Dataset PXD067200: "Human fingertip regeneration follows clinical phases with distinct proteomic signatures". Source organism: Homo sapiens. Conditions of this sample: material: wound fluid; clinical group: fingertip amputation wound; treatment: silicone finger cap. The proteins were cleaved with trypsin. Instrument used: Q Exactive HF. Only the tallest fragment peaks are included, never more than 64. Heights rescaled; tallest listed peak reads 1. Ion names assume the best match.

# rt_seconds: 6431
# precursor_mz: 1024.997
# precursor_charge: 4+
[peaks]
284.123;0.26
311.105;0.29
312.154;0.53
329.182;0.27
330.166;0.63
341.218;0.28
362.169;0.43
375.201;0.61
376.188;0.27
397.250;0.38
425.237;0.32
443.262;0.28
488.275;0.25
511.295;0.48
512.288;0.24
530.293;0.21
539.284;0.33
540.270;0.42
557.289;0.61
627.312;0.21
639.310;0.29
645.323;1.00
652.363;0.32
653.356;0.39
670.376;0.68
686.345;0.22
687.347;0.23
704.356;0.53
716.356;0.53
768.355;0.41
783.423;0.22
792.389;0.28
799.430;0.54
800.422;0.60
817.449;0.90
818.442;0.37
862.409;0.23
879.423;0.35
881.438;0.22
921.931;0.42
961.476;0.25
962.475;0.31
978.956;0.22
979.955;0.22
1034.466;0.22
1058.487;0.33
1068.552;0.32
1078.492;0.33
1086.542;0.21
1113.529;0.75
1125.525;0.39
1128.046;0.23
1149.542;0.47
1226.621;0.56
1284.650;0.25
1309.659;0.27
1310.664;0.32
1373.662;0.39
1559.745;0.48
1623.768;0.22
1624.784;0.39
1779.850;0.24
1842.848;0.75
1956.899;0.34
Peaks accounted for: {"397.25": "y(3)", "511.30": "y(4)", "1113.53": "y(9)", "1226.62": "y(10)", "1373.66": "y(11)", "687.35": "y(11)^2+", "1559.75": "y(12)", "1842.85": "y(15)", "921.93": "y(15)^2+", "1956.90": "y(16)", "978.96": "y(16)^2+", "1078.49": "y(18)^2+", "1128.05": "y(19)^2+", "879.42": "y(22)^3+", "330.17": "b(3)", "557.29": "b(5)", "670.38": "b(6)", "817.45": "b(7)", "1309.66": "y(11)-CH4SO", "1624.78": "y(13)-CH4SO", "1034.47": "y(17)-NH3^2+", "312.15": "b(3)-H2O", "425.24": "b(4)-H2O", "539.28": "b(5)-H2O", "540.27": "b(5)-NH3", "652.36": "b(6)-H2O", "653.36": "b(6)-NH3", "799.43": "b(7)-H2O", "800.42": "b(7)-NH3", "1068.55": "b(10)-H2O", "284.12": "internal PGE", "311.11": "internal YM(ox)", "329.18": "internal TIN", "341.22": "internal INL", "375.20": "internal NLF", "376.19": "internal LFD", "530.29": "internal PATLF", "645.32": "internal PATLFD", "1310.66": "y(11)-CH4SO isotope"}
Peptide: IDTINLFPATLFDAYM(ox)VAQNPGEWM(ox)LSC(cam)QNLNHLK - 90%
Formula: C183H278N46O55S3
Matched intensity: 69%
Bond coverage: 15 of 34
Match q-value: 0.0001
From protein: Ceruloplasmin (CP, P00450)
Protein's organism: Homo sapiens
Neutral mass: 4095.959 Da
Order taken from the database: I1-T3, I4-N5, P8-D13, A14-M16, A18-Q19, P21-E23, S27-L31, H33-K35